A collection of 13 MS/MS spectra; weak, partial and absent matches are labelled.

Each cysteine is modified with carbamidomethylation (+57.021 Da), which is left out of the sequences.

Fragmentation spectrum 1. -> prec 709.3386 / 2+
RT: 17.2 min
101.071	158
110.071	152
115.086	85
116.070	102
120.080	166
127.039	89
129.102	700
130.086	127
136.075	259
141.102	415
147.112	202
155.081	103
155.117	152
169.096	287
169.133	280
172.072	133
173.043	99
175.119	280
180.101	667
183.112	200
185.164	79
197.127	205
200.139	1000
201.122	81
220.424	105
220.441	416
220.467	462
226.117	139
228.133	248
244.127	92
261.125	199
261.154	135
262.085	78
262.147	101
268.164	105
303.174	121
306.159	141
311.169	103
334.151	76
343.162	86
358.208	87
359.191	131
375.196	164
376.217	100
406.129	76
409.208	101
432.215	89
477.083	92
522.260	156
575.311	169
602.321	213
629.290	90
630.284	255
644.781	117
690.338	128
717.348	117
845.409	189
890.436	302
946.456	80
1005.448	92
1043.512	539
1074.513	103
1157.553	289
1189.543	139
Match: NIDNGNVDSLNNK at M+1
Confidence: high, 99%
Close rivals: none in contention
Elemental formula: C56H93N19O24
Theoretical neutral mass: 1415.6641 Da
Backbone bonds with an ion: 7 of 12
Source protein: Uncharacterized protein (PF3D7_1450500, Q8IKX1)
Fragment assignments:
147.112 → y1
261.154 → y2
375.196 → y3
575.311 → y5
690.338 → y6
1074.513 → y10
1189.543 → y11
228.133 → b2
343.162 → b3
129.102 → y1-H2O
130.086 → y1-NH3
244.127 → y2-NH3
200.139 → a2

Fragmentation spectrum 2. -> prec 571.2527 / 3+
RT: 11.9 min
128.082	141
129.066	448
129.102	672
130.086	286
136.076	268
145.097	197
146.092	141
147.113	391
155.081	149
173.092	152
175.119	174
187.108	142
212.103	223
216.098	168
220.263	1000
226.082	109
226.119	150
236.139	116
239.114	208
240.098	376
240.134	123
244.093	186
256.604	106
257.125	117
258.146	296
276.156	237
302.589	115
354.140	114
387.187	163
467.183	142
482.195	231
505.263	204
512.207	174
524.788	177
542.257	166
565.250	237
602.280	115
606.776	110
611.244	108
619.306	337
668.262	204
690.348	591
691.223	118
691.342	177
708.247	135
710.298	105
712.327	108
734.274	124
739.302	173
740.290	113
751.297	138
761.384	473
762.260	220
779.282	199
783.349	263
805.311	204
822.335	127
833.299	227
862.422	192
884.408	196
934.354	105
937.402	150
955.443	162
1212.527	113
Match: QQNEEGAATAANTQEK with a sodium ion in place of a proton (+21.982 Da); the site is not settled
Confidence: fairly high, 90%
Close rivals: none in contention
Source protein: Small exported membrane protein 1 (PF3D7_0702400, Q8IC43)
Fragment assignments:
147.113 → y1
276.156 → y2
505.263 → y4
619.306 → y5
690.348 → y6
761.384 → y7
862.422 → y8
1212.527 → y12
606.776 → y12^2
257.125 → b2
708.247 → b6
779.282 → b7
129.102 → y1-H2O
130.086 → y1-NH3
258.146 → y2-H2O
387.187 → y3-NH3
602.280 → y5-NH3
783.349 → y15-H2O^2
239.114 → b2-H2O
240.098 → b2-NH3
354.140 → b3-NH3
482.195 → b4-H2O
691.223 → b6-NH3
762.260 → b7-NH3
833.299 → b8-NH3
934.354 → b9-NH3
751.297 → a7
565.250 → parent-H2O^3
129.066 → int(GA)
145.097 → int(AT-CO)
155.081 → int(AT-H2O)
173.092 → int(AT)
216.098 → int(NT)
226.082 → int(NE-H2O)
244.093 → int(NE)

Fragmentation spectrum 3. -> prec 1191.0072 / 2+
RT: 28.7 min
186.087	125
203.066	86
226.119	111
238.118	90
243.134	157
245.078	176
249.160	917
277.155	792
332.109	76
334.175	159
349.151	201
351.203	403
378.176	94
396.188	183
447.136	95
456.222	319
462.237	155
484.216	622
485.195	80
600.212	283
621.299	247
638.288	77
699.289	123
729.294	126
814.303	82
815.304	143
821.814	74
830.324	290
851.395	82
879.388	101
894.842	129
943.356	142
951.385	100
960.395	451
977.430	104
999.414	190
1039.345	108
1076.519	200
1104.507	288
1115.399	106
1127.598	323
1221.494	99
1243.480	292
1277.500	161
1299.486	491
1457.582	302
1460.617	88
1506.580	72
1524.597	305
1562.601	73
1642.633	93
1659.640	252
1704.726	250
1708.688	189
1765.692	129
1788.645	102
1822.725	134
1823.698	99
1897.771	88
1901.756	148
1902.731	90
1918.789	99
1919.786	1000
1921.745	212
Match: LYGQPGGPSPQPSGDEDVDSDEL and a sodium ion in place of a proton (+21.982 Da), position not fixed by the fragments
Confidence: fairly high, 90%
Close rivals: none in contention
Fragment assignments:
600.212 → y5
699.289 → y6
814.303 → y7
943.356 → y8
1115.399 → y10
1299.486 → y12
1524.597 → y14
1708.688 → y16
1765.692 → y17
1822.725 → y18
1919.786 → y19
277.155 → b2
334.175 → b3
462.237 → b4
1918.789 → b19
243.134 → y2-H2O
1506.580 → y14-H2O
1902.731 → y19-NH3
1901.756 → b19-NH3
249.160 → a2
186.087 → int(GQ)
203.066 → int(SD)
226.119 → int(QP)
245.078 → int(DE)
332.109 → int(SDE)
349.151 → int(YGQ)
396.188 → int(PGGPS)

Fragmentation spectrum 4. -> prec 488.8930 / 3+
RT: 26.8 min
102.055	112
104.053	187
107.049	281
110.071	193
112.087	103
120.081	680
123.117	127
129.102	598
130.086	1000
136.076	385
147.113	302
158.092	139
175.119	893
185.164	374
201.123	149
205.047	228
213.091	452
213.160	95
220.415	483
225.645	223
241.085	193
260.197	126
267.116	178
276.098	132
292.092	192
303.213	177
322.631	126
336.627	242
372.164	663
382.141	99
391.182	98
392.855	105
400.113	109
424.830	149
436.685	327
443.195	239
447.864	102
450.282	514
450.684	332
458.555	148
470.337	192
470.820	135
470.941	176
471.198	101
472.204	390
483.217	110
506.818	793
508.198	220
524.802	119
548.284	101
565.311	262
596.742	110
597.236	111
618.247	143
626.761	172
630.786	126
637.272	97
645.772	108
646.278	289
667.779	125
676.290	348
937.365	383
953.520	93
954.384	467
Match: LVNFCVEDFKR, carrying a calcium ion in place of two protons (+37.947 Da) at an undetermined site
Confidence: fairly high, 90%
Close rivals: none in contention
Source protein: Heat shock 70 kDa protein (P11144)
Fragment assignments:
175.119 → y1
303.213 → y2
450.282 → y3
225.645 → y3^2
565.311 → y4
626.761 → y9^2
676.290 → y10^2
213.160 → b2
645.772 → b10^2
158.092 → y1-NH3
548.284 → y4-NH3
618.247 → y9-NH3^2
667.779 → y10-NH3^2
637.272 → b10-NH3^2
185.164 → a2
483.217 → parent-NH3^3
112.087 → Imm-R-NH3
120.081 → Imm-F

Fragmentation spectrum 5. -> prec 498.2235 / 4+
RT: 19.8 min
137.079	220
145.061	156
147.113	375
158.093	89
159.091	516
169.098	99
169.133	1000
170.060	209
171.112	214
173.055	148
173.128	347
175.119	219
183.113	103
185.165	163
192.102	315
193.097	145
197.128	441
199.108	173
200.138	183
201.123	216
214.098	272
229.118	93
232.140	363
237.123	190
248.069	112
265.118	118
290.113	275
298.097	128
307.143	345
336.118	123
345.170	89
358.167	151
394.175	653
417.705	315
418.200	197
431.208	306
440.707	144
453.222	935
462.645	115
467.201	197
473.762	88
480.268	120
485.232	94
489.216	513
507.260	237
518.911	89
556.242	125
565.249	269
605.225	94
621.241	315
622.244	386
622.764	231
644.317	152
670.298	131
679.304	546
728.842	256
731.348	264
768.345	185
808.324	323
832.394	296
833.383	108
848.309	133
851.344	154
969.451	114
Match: N[Deamidated]GYTPVLDCHTSHISCK
Confidence: fairly high, 95%
Close rivals: none in contention
Elemental formula: C83H128N24O29S2
Theoretical neutral mass: 1988.8720 Da
Backbone bonds with an ion: 14 of 16
Source protein: Elongation factor 1-alpha (PF3D7_1357000, Q8I0P6)
Fragment assignments:
147.113 → y1
307.143 → y2
394.175 → y3
507.260 → y4
644.317 → y5
731.348 → y6
832.394 → y7
969.451 → y8
485.232 → y8^2
565.249 → y9^2
622.764 → y10^2
679.304 → y11^2
728.842 → y12^2
173.055 → b2
336.118 → b3
290.113 → y2-NH3
556.242 → y9-H2O^2
670.298 → y11-H2O^2
768.345 → y13-H2O^2
145.061 → a2

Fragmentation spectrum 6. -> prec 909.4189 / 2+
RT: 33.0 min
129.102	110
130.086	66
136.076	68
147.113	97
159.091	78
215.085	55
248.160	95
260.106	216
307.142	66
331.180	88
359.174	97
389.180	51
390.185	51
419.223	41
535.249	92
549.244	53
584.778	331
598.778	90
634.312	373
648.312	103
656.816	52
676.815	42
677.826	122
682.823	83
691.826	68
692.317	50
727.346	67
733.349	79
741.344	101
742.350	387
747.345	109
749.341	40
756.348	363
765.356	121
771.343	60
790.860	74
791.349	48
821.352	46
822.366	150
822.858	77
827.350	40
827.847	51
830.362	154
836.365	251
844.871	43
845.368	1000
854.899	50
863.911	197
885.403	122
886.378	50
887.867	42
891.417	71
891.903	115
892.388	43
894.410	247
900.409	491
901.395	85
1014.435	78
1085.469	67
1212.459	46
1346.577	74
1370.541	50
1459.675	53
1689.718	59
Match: AGMVLNFAPSAVVSECK + a potassium ion in place of a proton (+37.956 Da) (site open)
Confidence: medium, 75%
Close rivals: something unlisted - very low, 25%
Fragment assignments:
147.113 → y1
307.142 → y2
1014.435 → y9
1085.469 → y10
1346.577 → y12
1459.675 → y13
260.106 → b3
359.174 → b4
129.102 → y1-H2O
130.086 → y1-NH3
331.180 → a4
900.409 → parent-H2O^2

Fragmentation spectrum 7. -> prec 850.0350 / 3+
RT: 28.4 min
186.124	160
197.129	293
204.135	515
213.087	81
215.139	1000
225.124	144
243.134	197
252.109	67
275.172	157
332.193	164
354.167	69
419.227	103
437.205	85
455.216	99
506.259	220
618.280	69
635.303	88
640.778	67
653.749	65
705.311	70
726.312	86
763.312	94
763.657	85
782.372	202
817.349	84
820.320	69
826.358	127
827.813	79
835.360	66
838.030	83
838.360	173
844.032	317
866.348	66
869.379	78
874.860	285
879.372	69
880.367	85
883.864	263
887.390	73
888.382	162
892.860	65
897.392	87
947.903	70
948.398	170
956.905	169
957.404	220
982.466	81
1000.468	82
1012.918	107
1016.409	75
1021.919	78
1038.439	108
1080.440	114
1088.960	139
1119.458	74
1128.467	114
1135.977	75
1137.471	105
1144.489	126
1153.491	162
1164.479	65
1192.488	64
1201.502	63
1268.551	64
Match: EIETYHNLLEGGQEDFESSGAGK plus a potassium ion in place of a proton (+37.956 Da), site not determined
Confidence: fairly high, 90%
Close rivals: none in contention
Source protein: Keratin, type I cytoskeletal 9 (KRT9, P35527)
Fragment assignments:
204.135 → y2
275.172 → y3
332.193 → y4
419.227 → y5
506.259 → y6
635.303 → y7
782.372 → y8
897.392 → y9
1268.551 → y13
888.382 → y17^2
956.905 → y18^2
1038.439 → y19^2
1088.960 → y20^2
726.312 → y20^3
1153.491 → y21^2
243.134 → b2
887.390 → b7
1000.468 → b8
640.778 → b10^2
826.358 → b14^2
883.864 → b15^2
957.404 → b16^2
1021.919 → b17^2
1137.471 → b20^2
1201.502 → b22^2
186.124 → y2-H2O
879.372 → y9-H2O
880.367 → y9-NH3
947.903 → y18-H2O^2
1080.440 → y20-NH3^2
1144.489 → y21-H2O^2
225.124 → b2-H2O
354.167 → b3-H2O
455.216 → b4-H2O
618.280 → b5-H2O
869.379 → b7-H2O
982.466 → b8-H2O
817.349 → b14-H2O^2
874.860 → b15-H2O^2
948.398 → b16-H2O^2
1012.918 → b17-H2O^2
1128.467 → b20-H2O^2
1164.479 → b21-NH3^2
1192.488 → b22-H2O^2
215.139 → a2
844.032 → parent-H2O^3
252.109 → int(HN)

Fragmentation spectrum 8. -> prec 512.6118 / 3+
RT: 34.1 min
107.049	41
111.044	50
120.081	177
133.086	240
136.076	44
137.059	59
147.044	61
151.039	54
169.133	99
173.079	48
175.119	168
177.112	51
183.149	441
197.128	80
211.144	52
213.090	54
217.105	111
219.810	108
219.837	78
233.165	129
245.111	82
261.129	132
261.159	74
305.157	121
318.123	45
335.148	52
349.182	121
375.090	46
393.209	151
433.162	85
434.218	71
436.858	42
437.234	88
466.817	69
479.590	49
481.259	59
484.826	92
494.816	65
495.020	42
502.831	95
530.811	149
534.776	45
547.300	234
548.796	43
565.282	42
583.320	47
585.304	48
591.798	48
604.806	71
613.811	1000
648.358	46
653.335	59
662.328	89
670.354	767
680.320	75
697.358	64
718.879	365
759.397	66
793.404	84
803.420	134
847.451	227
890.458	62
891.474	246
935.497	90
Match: VPIGTVSVVDLVCR plus a sodium ion in place of a proton (+21.982 Da), site not determined
Confidence: fairly high, 90%
Close rivals: none in contention
Source protein: Glyceraldehyde-3-phosphate dehydrogenase (PF3D7_1462800, Q8IKK7)
Fragment assignments:
175.119 → y1
335.148 → y2
434.218 → y3
547.300 → y4
534.776 → y9^2
585.304 → y10^2
613.811 → y11^2
670.354 → y12^2
718.879 → y13^2
479.590 → y13^3
197.128 → b2
318.123 → y2-NH3
604.806 → y11-H2O^2
169.133 → a2

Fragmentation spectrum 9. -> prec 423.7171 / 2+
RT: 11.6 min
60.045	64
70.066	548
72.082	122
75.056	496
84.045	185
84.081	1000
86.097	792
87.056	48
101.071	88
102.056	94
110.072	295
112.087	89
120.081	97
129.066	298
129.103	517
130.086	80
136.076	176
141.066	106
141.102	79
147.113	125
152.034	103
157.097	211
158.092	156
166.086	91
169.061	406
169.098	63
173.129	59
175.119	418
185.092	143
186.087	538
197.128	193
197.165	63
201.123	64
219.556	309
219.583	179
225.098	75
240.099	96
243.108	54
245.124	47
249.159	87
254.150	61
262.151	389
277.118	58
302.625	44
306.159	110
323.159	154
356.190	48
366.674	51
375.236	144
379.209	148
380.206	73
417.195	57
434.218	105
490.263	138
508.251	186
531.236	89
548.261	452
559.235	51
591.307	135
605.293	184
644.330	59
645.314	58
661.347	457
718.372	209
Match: GQINQMR
Confidence: fairly high, 90%
Close rivals: none in contention
Elemental formula: C33H59N13O11S
Theoretical neutral mass: 845.4178 Da
Backbone bonds with an ion: 5 of 6
Fragment assignments:
175.119 → y1
306.159 → y2
434.218 → y3
548.261 → y4
661.347 → y5
186.087 → b2
417.195 → y3-NH3
531.236 → y4-NH3
169.061 → b2-NH3
158.092 → a2
356.190 → int(QIN)
84.045 → Imm-Q-NH3
86.097 → Imm-L/I
87.056 → Imm-N
101.071 → Imm-Q
112.087 → Imm-R-NH3

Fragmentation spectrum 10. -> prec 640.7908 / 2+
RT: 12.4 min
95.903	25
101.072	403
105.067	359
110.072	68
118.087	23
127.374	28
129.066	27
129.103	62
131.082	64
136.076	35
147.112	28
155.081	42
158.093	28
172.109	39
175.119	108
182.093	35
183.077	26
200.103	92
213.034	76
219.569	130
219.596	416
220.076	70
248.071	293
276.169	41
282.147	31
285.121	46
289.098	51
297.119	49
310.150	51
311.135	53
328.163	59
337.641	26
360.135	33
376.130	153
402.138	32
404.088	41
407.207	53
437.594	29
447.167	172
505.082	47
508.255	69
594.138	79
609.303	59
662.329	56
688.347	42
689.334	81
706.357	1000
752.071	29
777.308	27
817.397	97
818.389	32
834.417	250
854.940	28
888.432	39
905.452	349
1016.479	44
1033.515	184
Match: SCQAQPTTM[Oxidation]AR[Methyl]
Confidence: low, 60%
Close rivals: something unlisted - low, 40%
Fragment assignments:
407.207 → y3
508.255 → y4
609.303 → y5
706.357 → y6
834.417 → y7
905.452 → y8
1033.515 → y9
248.071 → b2
376.130 → b3
447.167 → b4
172.109 → y1-NH3
688.347 → y6-H2O
689.334 → y6-NH3
817.397 → y7-NH3
888.432 → y8-NH3
1016.479 → y9-NH3
220.076 → a2
200.103 → int(QA)
289.098 → int(CQ)
328.163 → int(QAQ)
360.135 → int(CQA)
101.072 → Imm-Q

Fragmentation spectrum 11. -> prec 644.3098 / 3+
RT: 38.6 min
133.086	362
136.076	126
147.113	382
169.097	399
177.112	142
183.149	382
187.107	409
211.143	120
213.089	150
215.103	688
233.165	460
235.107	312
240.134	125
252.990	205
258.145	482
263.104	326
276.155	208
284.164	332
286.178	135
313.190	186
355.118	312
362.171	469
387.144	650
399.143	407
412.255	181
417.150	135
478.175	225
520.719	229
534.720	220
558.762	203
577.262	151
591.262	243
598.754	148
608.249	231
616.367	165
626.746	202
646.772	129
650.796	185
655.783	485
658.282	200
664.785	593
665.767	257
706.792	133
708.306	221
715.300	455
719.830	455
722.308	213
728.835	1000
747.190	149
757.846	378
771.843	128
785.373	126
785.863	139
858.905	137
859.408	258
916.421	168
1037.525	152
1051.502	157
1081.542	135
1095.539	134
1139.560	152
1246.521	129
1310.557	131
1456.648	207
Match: VDFIPISGFEGDNLIEK and a potassium ion in place of a proton (+37.956 Da), position not fixed by the fragments
Confidence: fairly high, 90%
Close rivals: none in contention
Source protein: Elongation factor 1-alpha (PF3D7_1357000, Q8I0P6)
Fragment assignments:
147.113 → y1
276.155 → y2
616.367 → y5
1246.521 → y11
1456.648 → y13
728.835 → y13^2
785.373 → y14^2
858.905 → y15^2
916.421 → y16^2
215.103 → b2
362.171 → b3
258.145 → y2-H2O
719.830 → y13-H2O^2
187.107 → a2
859.408 → y15^2 isotope

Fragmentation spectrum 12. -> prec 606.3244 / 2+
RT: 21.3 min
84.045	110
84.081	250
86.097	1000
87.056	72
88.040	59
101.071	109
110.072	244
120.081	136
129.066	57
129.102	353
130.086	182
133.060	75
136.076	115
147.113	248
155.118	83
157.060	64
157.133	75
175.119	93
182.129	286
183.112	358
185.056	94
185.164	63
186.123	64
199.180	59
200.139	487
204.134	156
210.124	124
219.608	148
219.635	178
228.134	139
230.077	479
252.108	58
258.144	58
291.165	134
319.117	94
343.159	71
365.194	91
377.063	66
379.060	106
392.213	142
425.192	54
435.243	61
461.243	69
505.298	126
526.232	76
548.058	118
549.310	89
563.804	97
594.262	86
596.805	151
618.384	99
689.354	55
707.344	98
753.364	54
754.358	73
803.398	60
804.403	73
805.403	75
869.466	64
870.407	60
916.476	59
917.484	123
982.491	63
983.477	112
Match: NN[Deamidated]INHILTSGK
Confidence: medium, 75%
Close rivals: N[Deamidated]NINHILTSGK - very low, 20%
These differ only in where the modification sits.
Source protein: Parasitophorous vacuolar protein 2 (PF3D7_1226900, Q8I5E9)
Fragment assignments, taking the likeliest candidate:
147.113 → y1
204.134 → y2
291.165 → y3
392.213 → y4
505.298 → y5
618.384 → y6
435.243 → y8^2
230.077 → b2
343.159 → b3
594.262 → b5
707.344 → b6
461.243 → b8^2
129.102 → y1-H2O
130.086 → y1-NH3
186.123 → y2-H2O
803.398 → b7-NH3
87.056 → a1
365.194 → int(INH)
84.081 → Imm-K-NH3
86.097 → Imm-L/I
110.072 → Imm-H

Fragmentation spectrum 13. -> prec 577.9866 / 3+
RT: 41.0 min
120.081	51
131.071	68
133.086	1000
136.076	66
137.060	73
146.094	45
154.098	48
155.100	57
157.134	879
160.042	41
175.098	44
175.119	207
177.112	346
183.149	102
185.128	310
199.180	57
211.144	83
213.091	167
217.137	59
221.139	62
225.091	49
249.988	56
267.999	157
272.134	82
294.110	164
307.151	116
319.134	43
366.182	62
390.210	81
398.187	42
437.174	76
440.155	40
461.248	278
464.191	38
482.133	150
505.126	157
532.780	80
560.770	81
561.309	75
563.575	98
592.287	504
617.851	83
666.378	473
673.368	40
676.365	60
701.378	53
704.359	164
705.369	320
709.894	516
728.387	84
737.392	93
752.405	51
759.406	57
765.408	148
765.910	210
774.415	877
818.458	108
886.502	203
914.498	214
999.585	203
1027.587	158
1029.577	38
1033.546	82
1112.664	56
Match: no confident match

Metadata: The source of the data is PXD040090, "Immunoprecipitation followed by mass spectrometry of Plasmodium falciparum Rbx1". Species of origin: Plasmodium falciparum 3D7. Interaction partners of the Plasmodium falciparum RING-box protein Rbx1 were identified by Myc-Trap immunoprecipitation from parasites episomally expressing myc-tagged PfRbx1. Wild type D10 parasites processed the same way served as the control, with three experiments each. Experimental condition: genotype: episomal PfRbx1-myc expression; treatment: Myc-Trap immunoprecipitation; extract: anti-Myc immunoprecipitate eluate. Protease: trypsin. Fragmentation: HCD; instrument: Q Exactive HF.